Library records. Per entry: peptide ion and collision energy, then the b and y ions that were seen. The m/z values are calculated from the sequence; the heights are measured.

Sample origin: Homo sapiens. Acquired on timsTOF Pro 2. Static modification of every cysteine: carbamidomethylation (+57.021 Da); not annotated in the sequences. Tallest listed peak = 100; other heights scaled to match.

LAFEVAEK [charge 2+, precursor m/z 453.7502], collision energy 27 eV
276.155 | 46 "y2"
347.193 | 52 "y3"
446.261 | 61 "y4"
575.304 | 100 "y5"
722.372 | 65 "y6"
793.409 | 26 "y7"

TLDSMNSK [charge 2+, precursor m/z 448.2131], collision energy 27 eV
234.145 | 40 "y2"
330.166 | 8 "b3"
348.188 | 17 "y3"
417.198 | 7 "b4"
479.228 | 15 "y4"
566.260 | 29 "y5"
662.281 | 12 "b6"
681.287 | 100 "y6"
794.371 | 22 "y7"

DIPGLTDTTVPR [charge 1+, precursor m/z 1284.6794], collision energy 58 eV
272.172 | 67 "y2"
371.240 | 59 "y3"
383.193 | 29 "b4"
472.288 | 26 "y4"
573.336 | 100 "y5"
789.410 | 45 "y7"
902.494 | 24 "y8"
914.447 | 14 "b9"
959.516 | 25 "y9"
1013.515 | 63 "b10"
1056.568 | 27 "y10"
1169.652 | 46 "y11"

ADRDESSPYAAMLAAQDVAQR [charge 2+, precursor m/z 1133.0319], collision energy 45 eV
343.172 | 33 "b3"
374.215 | 53 "y3"
458.199 | 36 "b4"
473.283 | 100 "y4"
587.242 | 42 "b5"
588.310 | 69 "y5"
674.274 | 32 "b6"
761.306 | 11 "b7"
787.406 | 16 "y7"
858.443 | 10 "y8"
1092.459 | 10 "b10"
1102.567 | 34 "y10"
1173.604 | 46 "y11"

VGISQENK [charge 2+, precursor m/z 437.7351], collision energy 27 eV
261.156 | 17 "y2"
357.213 | 3 "b4"
390.198 | 23 "y3"
485.272 | 8 "b5"
518.257 | 18 "y4"
605.289 | 100 "y5"
614.314 | 9 "b6"
718.373 | 19 "y6"
775.394 | 62 "y7"

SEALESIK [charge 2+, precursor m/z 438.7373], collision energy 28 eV
217.082 | 60 "b2"
260.197 | 82 "y2"
347.229 | 100 "y3"
476.271 | 66 "y4"
589.356 | 84 "y5"
660.393 | 37 "y6"
789.435 | 56 "y7"